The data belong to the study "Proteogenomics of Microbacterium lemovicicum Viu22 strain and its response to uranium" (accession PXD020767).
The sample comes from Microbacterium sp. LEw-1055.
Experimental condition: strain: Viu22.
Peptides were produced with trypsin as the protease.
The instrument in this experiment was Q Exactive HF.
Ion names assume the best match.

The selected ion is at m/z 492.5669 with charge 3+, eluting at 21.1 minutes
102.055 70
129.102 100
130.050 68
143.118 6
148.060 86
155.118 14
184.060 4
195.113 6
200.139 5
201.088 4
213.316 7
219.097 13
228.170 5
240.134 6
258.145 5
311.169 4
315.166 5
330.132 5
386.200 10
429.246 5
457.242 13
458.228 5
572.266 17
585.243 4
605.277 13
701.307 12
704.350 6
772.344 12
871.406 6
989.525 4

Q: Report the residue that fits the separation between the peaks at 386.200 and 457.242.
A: The gap is 71.042, which matches alanine (A), residue mass 71.037.

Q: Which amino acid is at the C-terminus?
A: Glutamate, written E.

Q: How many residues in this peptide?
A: Length: 14 residues.

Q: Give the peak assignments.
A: E immonium = 102.06 | y1-H2O+ = 130.05 | y1+ = 148.06 | b2+ = 200.14 | y2-H2O+ = 201.09 | y2+ = 219.10 | int(VK) = 228.17 | int(KE-H2O) = 240.13 | int(KE) = 258.15 | b3+ = 315.17 | y3-H2O+ = 330.13 | b4+ = 386.20 | a5+ = 429.25 | b5+ = 457.24 | b6+ = 572.27 | y5+ = 605.28 | b7+ = 701.31 | y6+ = 704.35 | b8+ = 772.34 | b9+ = 871.41

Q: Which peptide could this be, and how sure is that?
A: KADAADEAVKEEAE, high

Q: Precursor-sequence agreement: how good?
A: Theoretical m/z = 492.5669, thus error = +0.1 ppm.